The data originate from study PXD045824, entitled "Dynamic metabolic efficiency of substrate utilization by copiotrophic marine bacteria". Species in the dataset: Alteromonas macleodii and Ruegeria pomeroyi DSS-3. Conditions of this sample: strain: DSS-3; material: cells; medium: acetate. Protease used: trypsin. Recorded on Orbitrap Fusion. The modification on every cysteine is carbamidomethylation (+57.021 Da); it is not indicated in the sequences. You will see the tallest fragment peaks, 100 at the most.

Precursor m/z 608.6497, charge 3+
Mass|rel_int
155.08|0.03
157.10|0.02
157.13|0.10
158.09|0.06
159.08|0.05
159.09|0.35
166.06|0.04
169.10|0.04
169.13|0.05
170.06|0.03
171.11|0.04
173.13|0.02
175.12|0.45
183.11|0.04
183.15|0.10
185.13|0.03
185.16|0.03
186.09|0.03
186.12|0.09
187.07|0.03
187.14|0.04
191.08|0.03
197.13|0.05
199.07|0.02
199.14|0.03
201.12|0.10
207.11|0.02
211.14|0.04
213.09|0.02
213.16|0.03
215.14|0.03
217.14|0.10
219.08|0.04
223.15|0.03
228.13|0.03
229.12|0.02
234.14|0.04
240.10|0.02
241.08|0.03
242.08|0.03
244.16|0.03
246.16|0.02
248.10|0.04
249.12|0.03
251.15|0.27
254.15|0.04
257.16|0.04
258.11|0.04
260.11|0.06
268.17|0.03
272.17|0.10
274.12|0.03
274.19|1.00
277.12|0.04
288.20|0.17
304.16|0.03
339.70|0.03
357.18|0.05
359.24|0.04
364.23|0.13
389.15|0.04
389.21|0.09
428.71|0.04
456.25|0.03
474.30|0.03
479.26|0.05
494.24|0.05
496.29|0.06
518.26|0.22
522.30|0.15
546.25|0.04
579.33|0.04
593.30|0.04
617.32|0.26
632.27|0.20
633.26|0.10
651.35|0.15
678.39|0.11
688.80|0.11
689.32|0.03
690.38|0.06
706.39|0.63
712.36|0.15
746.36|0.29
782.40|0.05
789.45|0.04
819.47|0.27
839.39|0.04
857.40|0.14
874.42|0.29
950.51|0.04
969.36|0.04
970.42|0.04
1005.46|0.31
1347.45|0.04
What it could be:
1. LHIDQVLMQEVEDVR | 0.99
PTMs: none
Calculated monoisotopic mass: 1822.9247 Da
Precursor mass error: +1.4 ppm
Matched intensity: 59%
Interpreted peaks: 158.09 y1-NH3; 175.12 y1; 185.16 internal VL-CO; 201.12 internal ID-CO; 213.16 internal VL; 223.15 a2; 228.13 internal QV; 229.12 internal ID; 240.10 internal QE-H2O; 251.15 b2; 257.16 y2-NH3; 258.11 internal QE; 260.11 internal MQ; 274.19 y2; 304.16 b5++; 357.18 internal IDQ; 364.23 b3; 389.15 internal MQE; 389.21 y3; 428.71 y7-H2O++; 456.25 internal IDQV; 479.26 b4; 494.24 y8-H2O++; 518.26 y4; 617.32 y5; 678.39 a6; 706.39 b6; 746.36 y6; 819.47 b7; 857.40 y7-NH3; 874.42 y7; 950.51 b8; 1005.46 y8